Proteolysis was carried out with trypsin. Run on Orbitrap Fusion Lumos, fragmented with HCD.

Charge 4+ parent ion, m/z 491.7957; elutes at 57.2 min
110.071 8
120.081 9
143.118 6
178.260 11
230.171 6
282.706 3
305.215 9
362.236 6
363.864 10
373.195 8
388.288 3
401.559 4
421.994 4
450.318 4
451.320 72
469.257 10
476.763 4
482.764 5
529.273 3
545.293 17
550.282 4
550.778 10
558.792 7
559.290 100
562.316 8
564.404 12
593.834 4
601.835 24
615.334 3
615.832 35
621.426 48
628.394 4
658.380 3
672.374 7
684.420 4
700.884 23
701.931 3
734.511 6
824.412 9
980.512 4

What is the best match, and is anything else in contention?
(tmtpro)-GEAFDRHLLGLK(tmtpro) (prob. 99%)

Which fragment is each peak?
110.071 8 immonium H
120.081 9 immonium F
143.118 6 ?
178.260 11 ?
230.171 6 ?
282.706 3 y2^2
305.215 9 cleaved tag
362.236 6 b1
363.864 10 ?
373.195 8 b7^3
388.288 3 ?
401.559 4 ?
421.994 4 ?
450.318 4 ?
451.320 72 y1
469.257 10 ?
476.763 4 ?
482.764 5 ?
529.273 3 ?
545.293 17 ?
550.282 4 b7-H2O^2
550.778 10 b7-NH3^2
558.792 7 ?
559.290 100 b7^2
562.316 8 b3
564.404 12 y2
593.834 4 ?
601.835 24 ?
615.334 3 ?
615.832 35 b8^2
621.426 48 y3
628.394 4 y8^2
658.380 3 ?
672.374 7 b9^2
684.420 4 ?
700.884 23 b10^2
701.931 3 y9^2
734.511 6 y4
824.412 9 b5
980.512 4 b6